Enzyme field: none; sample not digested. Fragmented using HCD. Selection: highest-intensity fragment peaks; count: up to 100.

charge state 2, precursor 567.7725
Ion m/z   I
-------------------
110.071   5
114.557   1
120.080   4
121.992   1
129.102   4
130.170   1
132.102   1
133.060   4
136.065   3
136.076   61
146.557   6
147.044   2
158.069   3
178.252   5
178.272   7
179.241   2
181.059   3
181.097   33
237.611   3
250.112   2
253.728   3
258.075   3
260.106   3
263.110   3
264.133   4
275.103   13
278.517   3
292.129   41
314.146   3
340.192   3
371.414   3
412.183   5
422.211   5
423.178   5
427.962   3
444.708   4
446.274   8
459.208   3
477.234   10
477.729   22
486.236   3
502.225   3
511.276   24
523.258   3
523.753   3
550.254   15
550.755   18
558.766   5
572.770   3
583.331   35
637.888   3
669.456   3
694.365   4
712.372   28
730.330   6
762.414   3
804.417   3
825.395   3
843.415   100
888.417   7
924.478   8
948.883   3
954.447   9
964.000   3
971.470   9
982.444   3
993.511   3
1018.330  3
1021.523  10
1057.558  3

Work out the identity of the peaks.
110.071	Imm-H
132.102	y1
136.076	Imm-Y
260.106	int QM
264.133	a2
275.103	b2-NH3
292.129	b2
422.211	y7 2+
446.274	y4
477.234	y8-H2O 2+
477.729	y8-NH3 2+
486.236	y8 2+
502.225	b8 2+
558.766	prec-H2O 2+
583.331	y5
694.365	y6-H2O
712.372	y6
825.395	y7-H2O
843.415	y7
954.447	y8-NH3
971.470	y8

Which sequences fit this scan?
YQMEHRASL
Assignment confidence: 0.99

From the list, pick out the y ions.
y1, y4, y5, y6, y7 and y8.

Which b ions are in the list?
b2 and b8.